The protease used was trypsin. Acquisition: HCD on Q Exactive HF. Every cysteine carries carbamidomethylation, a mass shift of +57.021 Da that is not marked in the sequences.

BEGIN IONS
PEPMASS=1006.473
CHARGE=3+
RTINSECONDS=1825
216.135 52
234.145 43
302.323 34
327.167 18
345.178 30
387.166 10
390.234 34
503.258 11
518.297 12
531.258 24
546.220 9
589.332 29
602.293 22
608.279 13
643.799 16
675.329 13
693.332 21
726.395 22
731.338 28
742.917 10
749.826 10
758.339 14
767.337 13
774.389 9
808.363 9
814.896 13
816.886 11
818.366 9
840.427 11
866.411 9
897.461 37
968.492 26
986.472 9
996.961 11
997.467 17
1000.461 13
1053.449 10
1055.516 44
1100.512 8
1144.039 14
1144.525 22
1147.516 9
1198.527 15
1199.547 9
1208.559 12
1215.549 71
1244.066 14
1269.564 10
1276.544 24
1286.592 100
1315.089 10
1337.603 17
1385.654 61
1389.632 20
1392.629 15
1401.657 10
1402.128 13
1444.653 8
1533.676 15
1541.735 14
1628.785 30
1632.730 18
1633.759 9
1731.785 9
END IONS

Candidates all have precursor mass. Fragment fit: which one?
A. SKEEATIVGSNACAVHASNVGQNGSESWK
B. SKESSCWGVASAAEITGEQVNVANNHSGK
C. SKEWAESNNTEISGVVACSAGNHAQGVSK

SKEWAESNNTEISGVVACSAGNHAQGVSK, option C. b and y ions matched: 4 for A, 3 for B and 40 for C.

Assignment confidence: 99%
Fragment ions:
216.135	b2
234.145	y2
327.167	b3-H2O
345.178	b3
387.166	int EWA
390.234	y4
503.258	a4
518.297	y5
531.258	b4
589.332	y6
602.293	b5
608.279	y12²⁺
643.799	y13²⁺
693.332	y14²⁺
726.395	y7
731.338	b6
758.339	b14-H2O²⁺
767.337	b14²⁺
808.363	b15-NH3²⁺
814.896	y17²⁺
816.886	b15²⁺
818.366	b7
840.427	y8
866.411	b16²⁺
897.461	y9
968.492	y10
986.472	y20²⁺
1000.461	prec-H2O³⁺
1055.516	y11
1100.512	y22²⁺
1144.039	y23²⁺
1147.516	b10
1198.527	y12-NH3
1199.547	y24-H2O²⁺
1208.559	y24²⁺
1215.549	y12
1244.066	y25²⁺
1269.564	y13-NH3
1276.544	b11
1286.592	y13
1385.654	y14
1389.632	b12
1392.629	b27²⁺
1401.657	y27²⁺
1533.676	b14
1541.735	y16
1628.785	y17
1632.730	b15
1731.785	b16